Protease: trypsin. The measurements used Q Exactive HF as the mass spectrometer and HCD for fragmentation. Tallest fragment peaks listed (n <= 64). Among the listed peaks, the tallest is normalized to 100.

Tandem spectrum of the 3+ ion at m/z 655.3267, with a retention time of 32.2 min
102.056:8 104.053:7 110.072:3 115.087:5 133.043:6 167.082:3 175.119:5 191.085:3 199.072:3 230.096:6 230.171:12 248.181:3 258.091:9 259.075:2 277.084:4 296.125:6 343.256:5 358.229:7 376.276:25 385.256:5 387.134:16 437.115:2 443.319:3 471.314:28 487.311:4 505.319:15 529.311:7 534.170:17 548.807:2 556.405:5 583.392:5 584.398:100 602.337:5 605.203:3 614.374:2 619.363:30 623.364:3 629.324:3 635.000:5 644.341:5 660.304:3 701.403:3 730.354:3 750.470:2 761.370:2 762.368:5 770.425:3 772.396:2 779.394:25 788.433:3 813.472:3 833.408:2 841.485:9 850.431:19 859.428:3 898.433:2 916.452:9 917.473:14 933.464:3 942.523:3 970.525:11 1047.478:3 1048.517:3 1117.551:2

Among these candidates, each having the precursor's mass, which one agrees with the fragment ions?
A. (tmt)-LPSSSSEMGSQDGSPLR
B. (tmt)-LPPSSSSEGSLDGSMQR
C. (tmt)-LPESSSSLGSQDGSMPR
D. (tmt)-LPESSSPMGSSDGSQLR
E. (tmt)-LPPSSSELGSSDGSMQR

Selected: A, (tmt)-LPSSSSEMGSQDGSPLR.

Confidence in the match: 99%
Peak labels:
  917.473 b7
  230.171 cleaved tag
  916.452 y9
  102.056 immonium E
  529.311 y5
  104.053 immonium M
  644.341 y6
  343.256 b1
  175.119 y1
  385.256 y3
  1047.478 y10
  770.425 b6-18
  788.433 b6
  1048.517 b8
  859.428 y8
  701.403 b5
  614.374 b4
  772.396 y7
  898.433 y9-18